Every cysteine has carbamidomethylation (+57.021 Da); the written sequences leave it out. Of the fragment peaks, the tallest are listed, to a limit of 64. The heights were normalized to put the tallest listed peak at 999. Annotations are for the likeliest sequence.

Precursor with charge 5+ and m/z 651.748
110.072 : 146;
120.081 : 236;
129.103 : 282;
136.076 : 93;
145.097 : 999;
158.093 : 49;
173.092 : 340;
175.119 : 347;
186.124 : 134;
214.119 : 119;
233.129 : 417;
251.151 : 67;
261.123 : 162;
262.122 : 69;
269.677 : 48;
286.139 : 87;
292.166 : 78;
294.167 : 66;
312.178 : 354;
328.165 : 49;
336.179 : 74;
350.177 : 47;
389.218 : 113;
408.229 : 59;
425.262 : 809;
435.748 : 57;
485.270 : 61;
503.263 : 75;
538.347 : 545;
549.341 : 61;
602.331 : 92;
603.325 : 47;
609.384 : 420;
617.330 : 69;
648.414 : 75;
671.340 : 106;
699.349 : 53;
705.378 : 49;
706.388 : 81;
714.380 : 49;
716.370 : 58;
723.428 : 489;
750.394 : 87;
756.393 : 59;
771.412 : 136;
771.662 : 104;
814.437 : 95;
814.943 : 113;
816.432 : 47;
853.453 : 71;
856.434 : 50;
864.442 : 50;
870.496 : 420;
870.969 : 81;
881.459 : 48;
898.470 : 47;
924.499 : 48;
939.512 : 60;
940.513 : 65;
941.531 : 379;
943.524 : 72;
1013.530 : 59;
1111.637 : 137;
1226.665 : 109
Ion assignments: y1 +R at 175.119 | y2 +H at 312.178 | y3 +I at 425.262 | y4 +L at 538.347 | y4++ at 269.677 | y5 +A at 609.384 | y6 +N at 723.428 | y7 +F at 870.496 | y7++ at 435.748 | y8 +A at 941.531 | y10 +GL at 1111.637 | y11 +D at 1226.665 | y14++ +SWK at 814.437 | y16++ +HI at 939.512 | y19+++ +QNF at 756.393 | y23+++ at 898.470 | b2 +TA at 173.092 | y1-NH3 at 158.093 | y2-H2O at 294.167 | y8-NH3 at 924.499 | a2 at 145.097 | internal-NV-CO at 186.124 | internal-NV at 214.119 | internal-PY-CO at 233.129 | internal-HI at 251.151 | internal-PY at 261.123 | internal-DGL at 286.139 | internal-YK at 292.166 | internal-PYK at 389.218 | internal-PYKN at 503.263 | internal-PYKNV at 602.331 | internal-PYKNVN at 716.370 | imm H at 110.072 | imm F at 120.081 | imm Y at 136.076 | y14++ M+1 at 814.943
Likeliest peptide: TAPYKNVNVQNFHISWKDGLAFNALIHR isolated at M+1
Probability: 0.90
Monoisotopic mass: 3252.6945 Da; Intensity explained: 79%; Bond coverage: 15 of 27; From protein: Alpha-actinin-4 (ACTN4, O43707); Location: 177-204; Species: Homo sapiens; Observed mass: 3253.704 Da (M+1 peak); Order not shown by the fragments: T1-A2, P3-K5, N6-V9, Q10-F12, H13-I14, S15-K17, G19-L20

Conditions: The sample is from Homo sapiens. Protease for the digest: trypsin. For these spectra the fragmentation method was HCD.